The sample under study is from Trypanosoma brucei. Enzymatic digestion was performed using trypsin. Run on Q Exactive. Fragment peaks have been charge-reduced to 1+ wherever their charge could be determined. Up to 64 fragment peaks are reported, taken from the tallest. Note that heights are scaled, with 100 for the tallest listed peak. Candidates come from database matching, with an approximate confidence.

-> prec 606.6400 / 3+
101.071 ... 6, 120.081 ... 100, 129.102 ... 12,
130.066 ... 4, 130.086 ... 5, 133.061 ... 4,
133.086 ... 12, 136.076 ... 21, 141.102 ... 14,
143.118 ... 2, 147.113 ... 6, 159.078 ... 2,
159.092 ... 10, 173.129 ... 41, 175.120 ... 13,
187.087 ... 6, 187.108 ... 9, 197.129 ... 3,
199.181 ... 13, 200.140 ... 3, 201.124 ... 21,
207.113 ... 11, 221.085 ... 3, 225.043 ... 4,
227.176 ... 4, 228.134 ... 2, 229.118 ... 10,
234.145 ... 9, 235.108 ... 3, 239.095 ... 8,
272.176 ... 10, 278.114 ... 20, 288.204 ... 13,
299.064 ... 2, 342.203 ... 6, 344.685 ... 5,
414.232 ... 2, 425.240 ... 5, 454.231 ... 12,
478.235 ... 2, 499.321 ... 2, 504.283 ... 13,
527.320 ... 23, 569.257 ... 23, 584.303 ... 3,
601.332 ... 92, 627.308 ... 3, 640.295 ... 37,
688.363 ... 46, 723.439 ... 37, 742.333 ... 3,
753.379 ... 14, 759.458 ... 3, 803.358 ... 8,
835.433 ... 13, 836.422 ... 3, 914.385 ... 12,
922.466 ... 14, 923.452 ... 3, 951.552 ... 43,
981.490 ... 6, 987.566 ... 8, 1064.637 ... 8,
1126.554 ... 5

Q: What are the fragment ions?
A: imm. F (120.081) | imm. Y (136.076) | int(TG) (159.078) | a2+ (173.129) | y1+ (175.120) | int(NI-CO) (200.140) | b2+ (201.124) | int(FS-CO) (207.113) | int(NI) (228.134) | int(FS) (235.108) | int(YN) (278.114) | y2+ (288.204) | y6++ (344.685) | b4+ (478.235) | y4+ (504.283) | y5-NH3+ (584.303) | y5+ (601.332) | y6+ (688.363) | y7+ (835.433) | y8+ (922.466) | y10+ (1126.554)

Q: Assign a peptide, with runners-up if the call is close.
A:
  TVYNITGFSFSPSELR, probability 0.99

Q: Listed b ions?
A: b2 and b4.